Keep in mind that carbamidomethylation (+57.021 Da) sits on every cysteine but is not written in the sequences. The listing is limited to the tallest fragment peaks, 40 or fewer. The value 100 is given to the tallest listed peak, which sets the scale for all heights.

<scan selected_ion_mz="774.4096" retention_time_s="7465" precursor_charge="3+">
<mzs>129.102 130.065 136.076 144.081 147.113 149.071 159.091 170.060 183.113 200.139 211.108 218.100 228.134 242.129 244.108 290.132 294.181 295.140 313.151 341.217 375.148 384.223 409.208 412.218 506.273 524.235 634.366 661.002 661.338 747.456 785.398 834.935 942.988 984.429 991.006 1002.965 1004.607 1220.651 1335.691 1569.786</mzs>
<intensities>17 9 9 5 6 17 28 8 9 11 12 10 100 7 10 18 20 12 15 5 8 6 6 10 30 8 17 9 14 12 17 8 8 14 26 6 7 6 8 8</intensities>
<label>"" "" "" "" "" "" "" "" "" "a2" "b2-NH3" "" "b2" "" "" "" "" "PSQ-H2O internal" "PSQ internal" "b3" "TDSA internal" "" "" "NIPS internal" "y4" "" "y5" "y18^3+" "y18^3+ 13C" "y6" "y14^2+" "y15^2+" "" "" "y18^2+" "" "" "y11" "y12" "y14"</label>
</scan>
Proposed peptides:
  LNIPSQVSFDTDSAVIKPSFR	confident
Modifications: none | Monoisotopic mass: 2320.2063 Da | Share of listed intensity explained: 59% | Bonds covered: 9 of 20 | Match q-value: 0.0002 | Order taken from the database: L1-N2, P4-Q6, S8-F9, T11-V15, P18-R21

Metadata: Peptides were generated by digestion with trypsin. Fragmentation by HCD; spectra measured on Q Exactive HF.